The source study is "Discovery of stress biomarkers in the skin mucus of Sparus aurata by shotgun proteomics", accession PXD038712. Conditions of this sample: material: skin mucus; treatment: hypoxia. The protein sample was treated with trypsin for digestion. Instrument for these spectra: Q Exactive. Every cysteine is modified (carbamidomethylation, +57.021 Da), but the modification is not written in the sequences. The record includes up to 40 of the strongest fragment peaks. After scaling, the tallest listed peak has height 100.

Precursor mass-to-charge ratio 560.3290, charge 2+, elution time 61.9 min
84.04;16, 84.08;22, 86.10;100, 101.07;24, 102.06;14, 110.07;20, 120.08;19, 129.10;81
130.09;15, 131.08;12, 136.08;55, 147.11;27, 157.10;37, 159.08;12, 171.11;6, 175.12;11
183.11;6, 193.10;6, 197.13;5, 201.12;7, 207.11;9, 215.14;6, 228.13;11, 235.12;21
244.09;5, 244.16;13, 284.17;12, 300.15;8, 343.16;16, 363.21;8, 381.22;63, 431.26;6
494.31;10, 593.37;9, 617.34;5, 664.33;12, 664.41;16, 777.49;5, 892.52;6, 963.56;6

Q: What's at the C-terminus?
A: Lysine [K].

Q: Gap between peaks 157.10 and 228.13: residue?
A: Subtraction gives 71.03, which matches the residue mass of alanine (A) (71.04).

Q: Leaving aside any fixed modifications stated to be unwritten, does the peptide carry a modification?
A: None.

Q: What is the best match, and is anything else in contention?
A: GVADLAVIPHK - high

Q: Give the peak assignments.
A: {"86.10": "imm. L/I", "129.10": "a2", "381.22": "y3", "157.10": "b2", "147.11": "y1", "84.08": "imm. K-NH3", "235.12": "internal-PH", "110.07": "imm. H", "664.41": "y6", "343.16": "b4", "130.09": "y1-NH3", "284.17": "y2", "228.13": "b3", "494.31": "y4", "593.37": "y5", "300.15": "internal-ADL", "363.21": "y3-H2O", "171.11": "internal-VA", "963.56": "y9", "892.52": "y8", "777.49": "y7"}

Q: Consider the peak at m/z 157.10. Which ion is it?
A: m/z 157.10 is labelled b2, which refers to the first 2 residues (GV), charge 1+.

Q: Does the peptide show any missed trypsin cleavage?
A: None present.

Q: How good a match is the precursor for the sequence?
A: With a calculated m/z of 560.3297, the error comes to -1.2 ppm.